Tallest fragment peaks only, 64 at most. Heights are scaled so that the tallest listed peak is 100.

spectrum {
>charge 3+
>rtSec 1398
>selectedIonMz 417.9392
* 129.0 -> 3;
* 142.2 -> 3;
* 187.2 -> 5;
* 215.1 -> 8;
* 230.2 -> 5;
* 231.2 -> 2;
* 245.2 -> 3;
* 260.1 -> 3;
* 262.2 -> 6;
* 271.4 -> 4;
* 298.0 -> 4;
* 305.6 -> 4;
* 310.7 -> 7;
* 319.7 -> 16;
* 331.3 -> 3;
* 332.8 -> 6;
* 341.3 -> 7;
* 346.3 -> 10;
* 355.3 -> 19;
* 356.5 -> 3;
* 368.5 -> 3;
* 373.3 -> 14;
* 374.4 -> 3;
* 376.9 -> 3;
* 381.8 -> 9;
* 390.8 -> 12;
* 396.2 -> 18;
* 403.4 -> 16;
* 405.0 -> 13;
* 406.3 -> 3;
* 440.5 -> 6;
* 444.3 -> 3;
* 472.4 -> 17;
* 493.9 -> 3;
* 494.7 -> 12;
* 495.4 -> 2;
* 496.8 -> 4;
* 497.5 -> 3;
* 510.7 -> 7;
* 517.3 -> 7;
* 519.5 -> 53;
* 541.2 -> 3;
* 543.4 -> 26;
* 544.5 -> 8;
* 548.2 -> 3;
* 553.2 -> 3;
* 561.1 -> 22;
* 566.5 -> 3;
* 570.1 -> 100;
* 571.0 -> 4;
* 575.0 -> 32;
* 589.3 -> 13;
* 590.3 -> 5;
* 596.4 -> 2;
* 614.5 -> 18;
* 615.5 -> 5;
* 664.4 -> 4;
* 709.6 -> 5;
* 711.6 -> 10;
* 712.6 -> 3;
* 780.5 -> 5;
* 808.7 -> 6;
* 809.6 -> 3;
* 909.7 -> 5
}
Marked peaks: y3 +LLK = 373.3, y4 +V = 472.4, y5 +A = 543.4, y6 +A = 614.5, y7 +P = 711.6, y8 +P = 808.7, y8(2+) = 405.0, y9 +T = 909.7, y10(2+) +K = 519.5, y11(2+) +T = 570.1, b2 +IT = 215.1, b4 +KT = 444.3, b6(2+) +PP = 319.7, b7 +A = 709.6, b8 +A = 780.5, b8(2+) = 390.8, y11-H2O(2+) = 561.1, b7-H2O(2+) = 346.3, b8-H2O(2+) = 381.8, b7(2+) or y3-H2O = 355.3, y3 M+1 = 374.4, y5 M+1 = 544.5, y6 M+1 = 615.5, y7 M+1 = 712.6, y8 M+1 = 809.6
ID: ITKTPPAAVLLK (99%)
Chemical formula: C59H106N14O15 | Bond coverage: 9 of 11 | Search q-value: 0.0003 | Residues whose order the peaks leave open: L10-K12

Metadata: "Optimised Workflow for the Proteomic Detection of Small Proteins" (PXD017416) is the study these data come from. Origin (species): Bacillus subtilis subsp. subtilis str. 168. Sample details: strain: 168 trp+; material: cells (intracellular proteins); extract: Arg-C digest; method: LTQ Orbitrap Elite, CID. Fragmentation used: CID. Fragment tolerance: 0.5 m/z.